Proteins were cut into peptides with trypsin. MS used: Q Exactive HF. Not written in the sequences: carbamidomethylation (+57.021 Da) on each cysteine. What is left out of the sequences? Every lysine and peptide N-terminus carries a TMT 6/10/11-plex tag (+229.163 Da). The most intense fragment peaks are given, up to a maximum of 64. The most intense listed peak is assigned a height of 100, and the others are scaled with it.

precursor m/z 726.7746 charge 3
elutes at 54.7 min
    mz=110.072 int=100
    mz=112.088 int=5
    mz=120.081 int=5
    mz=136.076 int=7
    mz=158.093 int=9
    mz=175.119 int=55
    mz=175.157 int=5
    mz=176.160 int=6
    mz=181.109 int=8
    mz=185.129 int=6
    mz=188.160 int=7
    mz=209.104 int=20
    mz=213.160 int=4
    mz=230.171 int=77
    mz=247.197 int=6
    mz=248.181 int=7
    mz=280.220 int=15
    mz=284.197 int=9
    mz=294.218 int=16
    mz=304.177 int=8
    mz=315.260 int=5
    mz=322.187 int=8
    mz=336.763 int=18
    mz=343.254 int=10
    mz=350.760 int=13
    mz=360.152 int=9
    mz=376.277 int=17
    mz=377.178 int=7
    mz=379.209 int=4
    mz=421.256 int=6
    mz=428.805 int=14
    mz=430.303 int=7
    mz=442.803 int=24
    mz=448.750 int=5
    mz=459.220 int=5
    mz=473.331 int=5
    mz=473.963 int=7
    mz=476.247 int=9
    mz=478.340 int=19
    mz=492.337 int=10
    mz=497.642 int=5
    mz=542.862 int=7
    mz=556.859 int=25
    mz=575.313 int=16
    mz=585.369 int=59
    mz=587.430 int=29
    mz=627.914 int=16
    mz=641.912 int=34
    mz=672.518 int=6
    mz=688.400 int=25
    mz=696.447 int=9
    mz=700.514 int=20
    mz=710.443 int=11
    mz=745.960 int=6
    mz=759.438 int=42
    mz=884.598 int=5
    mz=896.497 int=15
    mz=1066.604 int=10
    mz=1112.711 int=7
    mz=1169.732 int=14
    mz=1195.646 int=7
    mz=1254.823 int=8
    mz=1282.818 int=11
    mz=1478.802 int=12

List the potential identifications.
{"KLPSVEGLHAIVVSDR": "very high, 99%"}

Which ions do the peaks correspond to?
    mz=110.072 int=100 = immonium H
    mz=112.088 int=5 = immonium R-NH3
    mz=120.081 int=5 = ?
    mz=136.076 int=7 = ?
    mz=158.093 int=9 = y1-NH3
    mz=175.119 int=55 = y1
    mz=175.157 int=5 = ?
    mz=176.160 int=6 = ?
    mz=181.109 int=8 = internal-HA-CO
    mz=185.129 int=6 = internal-AI
    mz=188.160 int=7 = ?
    mz=209.104 int=20 = internal-HA
    mz=213.160 int=4 = internal-IV
    mz=230.171 int=77 = whole tag
    mz=247.197 int=6 = ?
    mz=248.181 int=7 = ?
    mz=280.220 int=15 = ?
    mz=284.197 int=9 = internal-AIV
    mz=294.218 int=16 = b1^2
    mz=304.177 int=8 = ?
    mz=315.260 int=5 = ?
    mz=322.187 int=8 = internal-LHA
    mz=336.763 int=18 = ?
    mz=343.254 int=10 = ?
    mz=350.760 int=13 = b2^2
    mz=360.152 int=9 = y3-NH3
    mz=376.277 int=17 = ?
    mz=377.178 int=7 = y3
    mz=379.209 int=4 = internal-GLHA
    mz=421.256 int=6 = internal-HAIV
    mz=428.805 int=14 = ?
    mz=430.303 int=7 = ?
    mz=442.803 int=24 = b4^2
    mz=448.750 int=5 = y8^2
    mz=459.220 int=5 = y4-NH3
    mz=473.331 int=5 = ?
    mz=473.963 int=7 = ?
    mz=476.247 int=9 = y4
    mz=478.340 int=19 = ?
    mz=492.337 int=10 = b5^2
    mz=497.642 int=5 = ?
    mz=542.862 int=7 = ?
    mz=556.859 int=25 = b6^2
    mz=575.313 int=16 = y5
    mz=585.369 int=59 = b7^2
    mz=587.430 int=29 = b1
    mz=627.914 int=16 = ?
    mz=641.912 int=34 = b8^2
    mz=672.518 int=6 = a2
    mz=688.400 int=25 = y6
    mz=696.447 int=9 = ?
    mz=700.514 int=20 = b2
    mz=710.443 int=11 = b9^2
    mz=745.960 int=6 = b10^2
    mz=759.438 int=42 = y7
    mz=884.598 int=5 = b4
    mz=896.497 int=15 = y8
    mz=1066.604 int=10 = y10
    mz=1112.711 int=7 = b6
    mz=1169.732 int=14 = b7
    mz=1195.646 int=7 = y11
    mz=1254.823 int=8 = a8
    mz=1282.818 int=11 = b8
    mz=1478.802 int=12 = y14

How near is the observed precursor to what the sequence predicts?
The computed m/z is 726.7719; the error is therefore +3.8 ppm.

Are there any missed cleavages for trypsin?
Yes, 1: after K1.